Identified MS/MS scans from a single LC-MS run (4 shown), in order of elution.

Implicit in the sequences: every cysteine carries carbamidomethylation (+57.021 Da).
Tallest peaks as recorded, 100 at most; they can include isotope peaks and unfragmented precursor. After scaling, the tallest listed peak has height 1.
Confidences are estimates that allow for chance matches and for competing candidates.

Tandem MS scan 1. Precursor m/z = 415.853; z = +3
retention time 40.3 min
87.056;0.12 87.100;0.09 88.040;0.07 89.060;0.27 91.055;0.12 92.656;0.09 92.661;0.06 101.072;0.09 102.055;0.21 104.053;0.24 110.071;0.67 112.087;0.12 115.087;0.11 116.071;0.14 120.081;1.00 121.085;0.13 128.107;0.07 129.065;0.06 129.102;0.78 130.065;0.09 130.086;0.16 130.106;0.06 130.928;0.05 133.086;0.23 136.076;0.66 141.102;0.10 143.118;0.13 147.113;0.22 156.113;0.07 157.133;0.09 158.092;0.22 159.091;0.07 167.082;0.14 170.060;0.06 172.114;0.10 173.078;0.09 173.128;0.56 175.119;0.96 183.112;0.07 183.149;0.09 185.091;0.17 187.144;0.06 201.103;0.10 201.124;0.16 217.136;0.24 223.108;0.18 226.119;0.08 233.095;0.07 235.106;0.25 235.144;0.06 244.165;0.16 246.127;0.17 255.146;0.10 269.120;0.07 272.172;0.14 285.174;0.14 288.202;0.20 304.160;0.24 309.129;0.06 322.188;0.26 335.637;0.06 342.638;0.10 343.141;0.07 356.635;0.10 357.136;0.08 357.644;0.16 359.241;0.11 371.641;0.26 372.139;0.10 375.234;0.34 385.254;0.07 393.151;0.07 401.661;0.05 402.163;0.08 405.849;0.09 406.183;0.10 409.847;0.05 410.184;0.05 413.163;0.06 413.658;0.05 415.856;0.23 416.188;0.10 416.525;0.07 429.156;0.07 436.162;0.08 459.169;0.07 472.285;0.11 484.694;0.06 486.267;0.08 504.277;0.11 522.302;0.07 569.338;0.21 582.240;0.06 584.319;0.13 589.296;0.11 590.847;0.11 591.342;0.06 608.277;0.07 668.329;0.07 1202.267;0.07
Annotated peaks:
- 175.12: y1 +R
- 288.20: y2 +I
- 375.23: y3 +S
- 504.28: y4 +E
- 401.66: y6++ +ME[Cation:Ca]
- 459.17: y7++ +D
- 201.12: b2 +SL
- 371.64: b6++
- 436.16: b7++ +E
- 158.09: y1-NH3
- 486.27: y4-H2O
- 183.11: b2-H2O
- 173.13: a2
- 409.85: precursor-H2O+++
- 415.86: precursor+++
- 88.04: Imm-D
- 102.06: Imm-E
- 104.05: Imm-M
- 112.09: Imm-R-NH3
- 372.14: b6++ isotope
- 410.18: precursor-H2O+++ isotope
- 416.19: precursor+++ isotope
- 416.53: precursor+++ 2nd isotope
Proposed sequence: SLKDMEESIR and a calcium ion in place of two protons (+37.947 Da), position not fixed by the fragments
Est. probability: 0.90

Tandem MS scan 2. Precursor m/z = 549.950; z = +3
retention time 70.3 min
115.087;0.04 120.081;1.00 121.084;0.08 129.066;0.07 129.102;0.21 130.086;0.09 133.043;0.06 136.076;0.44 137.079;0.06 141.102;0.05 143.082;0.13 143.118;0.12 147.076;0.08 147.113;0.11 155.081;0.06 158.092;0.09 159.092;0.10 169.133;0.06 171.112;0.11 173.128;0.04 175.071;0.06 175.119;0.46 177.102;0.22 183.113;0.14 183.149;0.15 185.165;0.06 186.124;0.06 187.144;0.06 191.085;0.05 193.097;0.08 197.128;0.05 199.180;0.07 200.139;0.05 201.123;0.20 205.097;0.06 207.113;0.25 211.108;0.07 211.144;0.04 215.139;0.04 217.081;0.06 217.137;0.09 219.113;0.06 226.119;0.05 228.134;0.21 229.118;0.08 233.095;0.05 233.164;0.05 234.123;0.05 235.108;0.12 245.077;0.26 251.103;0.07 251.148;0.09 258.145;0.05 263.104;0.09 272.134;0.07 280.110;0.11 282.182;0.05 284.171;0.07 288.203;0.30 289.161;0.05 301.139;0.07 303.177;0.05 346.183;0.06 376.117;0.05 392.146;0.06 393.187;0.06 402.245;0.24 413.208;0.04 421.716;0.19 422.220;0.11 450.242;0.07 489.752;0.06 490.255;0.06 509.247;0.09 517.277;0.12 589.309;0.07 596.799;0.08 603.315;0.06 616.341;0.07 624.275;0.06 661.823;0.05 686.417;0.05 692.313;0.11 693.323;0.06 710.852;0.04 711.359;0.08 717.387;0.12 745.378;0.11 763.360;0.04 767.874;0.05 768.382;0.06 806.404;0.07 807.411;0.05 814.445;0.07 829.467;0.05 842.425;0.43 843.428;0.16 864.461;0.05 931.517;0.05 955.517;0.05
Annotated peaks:
- 175.12: y1 +R
- 289.16: y2 +N
- 402.25: y3 +L
- 517.28: y4 +D
- 616.34: y5 +V
- 717.39: y6 +T
- 814.45: y7 +P
- 596.80: y11++
- 710.85: y13++ +VE
- 767.87: y14++ +N
- 228.13: b2 +LN
- 692.31: b6
- 763.36: b7 +A
- 158.09: y1-NH3
- 272.13: y2-NH3
- 211.11: b2-NH3
- 200.14: a2
- 693.32: b6 isotope
- 768.38: y14++ isotope
Proposed sequence: LNVEVDAAPTVDLNR and a sodium ion in place of a proton (+21.982 Da), position not fixed by the fragments
Est. probability: 0.90

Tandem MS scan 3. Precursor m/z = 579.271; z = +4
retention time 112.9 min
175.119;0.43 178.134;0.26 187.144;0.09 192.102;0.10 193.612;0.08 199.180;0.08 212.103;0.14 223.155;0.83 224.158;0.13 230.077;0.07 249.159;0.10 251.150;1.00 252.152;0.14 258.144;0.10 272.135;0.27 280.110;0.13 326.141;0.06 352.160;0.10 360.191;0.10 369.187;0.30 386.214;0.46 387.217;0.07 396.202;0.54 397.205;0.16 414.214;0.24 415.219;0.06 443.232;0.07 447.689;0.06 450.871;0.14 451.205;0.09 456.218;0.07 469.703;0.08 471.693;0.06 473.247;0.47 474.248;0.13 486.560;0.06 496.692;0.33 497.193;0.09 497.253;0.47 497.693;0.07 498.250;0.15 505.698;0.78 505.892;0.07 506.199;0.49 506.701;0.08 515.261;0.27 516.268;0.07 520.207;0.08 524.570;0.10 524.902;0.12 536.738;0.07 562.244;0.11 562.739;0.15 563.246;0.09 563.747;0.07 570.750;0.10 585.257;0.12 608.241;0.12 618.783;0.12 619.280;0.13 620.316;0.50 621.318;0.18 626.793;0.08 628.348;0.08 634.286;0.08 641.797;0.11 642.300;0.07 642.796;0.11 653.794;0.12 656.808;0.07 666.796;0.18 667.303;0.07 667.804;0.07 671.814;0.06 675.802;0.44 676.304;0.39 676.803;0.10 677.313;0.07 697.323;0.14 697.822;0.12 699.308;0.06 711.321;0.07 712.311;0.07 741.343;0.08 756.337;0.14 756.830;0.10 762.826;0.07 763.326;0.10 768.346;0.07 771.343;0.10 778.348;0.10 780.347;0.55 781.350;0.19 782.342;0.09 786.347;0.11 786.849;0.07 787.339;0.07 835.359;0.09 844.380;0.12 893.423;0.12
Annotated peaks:
- 175.12: y1 +R
- 386.21: y3 +PN
- 193.61: y3++
- 473.25: y4 +S
- 620.32: y5 +F
- 780.35: y6 +C
- 893.42: y7 +L
- 786.35: y14++
- 251.15: b2 +HL
- 414.21: b3 +Y
- 515.26: b4 +T
- 628.35: b5 +L
- 505.70: b9++
- 562.24: b10++ +I
- 618.78: b11++ +I
- 675.80: b12++ +N
- 711.32: b13++ +A
- 272.14: y2-NH3
- 369.19: y3-NH3
- 456.22: y4-NH3
- 763.33: y6-NH3
- 835.36: y15-NH3++
- 396.20: b3-H2O
- 497.25: b4-H2O
- 496.69: b9-H2O++
- 666.80: b12-H2O++
- 223.16: a2
- 212.10: int(PN)
- 230.08: int(DGG)
- 224.16: a2 isotope
- 252.15: b2 isotope
- 387.22: y3 isotope
- 397.21: b3-H2O isotope
- 415.22: b3 isotope
- 474.25: y4 isotope
- 497.19: b9-H2O++ isotope
- 497.69: b9-H2O++ 2nd isotope
- 506.20: b9++ isotope
- 506.70: b9++ 2nd isotope
- 516.27: b4 isotope
- 619.28: b11++ isotope
- 621.32: y5 isotope
- 667.30: b12-H2O++ isotope
- 667.80: b12-H2O++ 2nd isotope
- 676.30: b12++ isotope
- 676.80: b12++ 2nd isotope
- 781.35: y6 isotope
- 786.85: y14++ isotope
Proposed sequence: HLYTLDGGDIINALCFSPNR with a calcium ion in place of two protons (+37.947 Da) (unlocalised)
Est. probability: 0.90

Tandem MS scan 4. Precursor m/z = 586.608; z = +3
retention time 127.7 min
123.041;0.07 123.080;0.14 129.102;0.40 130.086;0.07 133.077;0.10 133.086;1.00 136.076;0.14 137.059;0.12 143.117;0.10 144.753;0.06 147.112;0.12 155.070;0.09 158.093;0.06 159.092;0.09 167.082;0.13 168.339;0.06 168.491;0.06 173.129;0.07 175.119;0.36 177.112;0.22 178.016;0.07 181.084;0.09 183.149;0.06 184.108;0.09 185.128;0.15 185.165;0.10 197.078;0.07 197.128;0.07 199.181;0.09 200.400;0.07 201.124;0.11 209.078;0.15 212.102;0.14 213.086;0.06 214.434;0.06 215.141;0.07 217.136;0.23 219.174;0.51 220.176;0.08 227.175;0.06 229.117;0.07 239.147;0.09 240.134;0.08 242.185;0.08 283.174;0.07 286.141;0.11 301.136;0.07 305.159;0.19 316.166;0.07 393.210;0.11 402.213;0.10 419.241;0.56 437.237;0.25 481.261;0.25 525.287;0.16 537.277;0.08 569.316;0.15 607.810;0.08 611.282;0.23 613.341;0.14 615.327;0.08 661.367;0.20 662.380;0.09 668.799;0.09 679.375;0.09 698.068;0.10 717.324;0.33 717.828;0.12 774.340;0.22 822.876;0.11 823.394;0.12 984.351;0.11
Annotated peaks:
- 175.12: y1 +R
- 419.24: y3 +PF
- 661.37: y5 +LE
- 611.28: y9++
- 668.80: y10++ +D
- 717.32: y11++ +P
- 774.34: y12++ +N
- 822.88: y13++ +P
- 158.09: y1-NH3
- 305.16: y2-NH3
- 402.21: y3-NH3
- 183.15: a2
- 717.83: y11++ isotope
Proposed sequence: IPNPDFFEDLEPFR and a sodium ion in place of a proton (+21.982 Da), position not fixed by the fragments
Est. probability: 0.90

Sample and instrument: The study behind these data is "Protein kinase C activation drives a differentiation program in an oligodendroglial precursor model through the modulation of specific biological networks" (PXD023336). The sample derives from Homo sapiens. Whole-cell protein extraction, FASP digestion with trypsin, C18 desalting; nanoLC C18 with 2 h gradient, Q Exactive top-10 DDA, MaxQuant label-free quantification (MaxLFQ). Sample details: strain: MO3.13 oligodendroglial cell line; material: cells; treatment: untreated control; medium: DMEM high glucose with 10% FBS. Proteolysis: trypsin. Acquisition details: instrument Q Exactive, fragmentation HCD.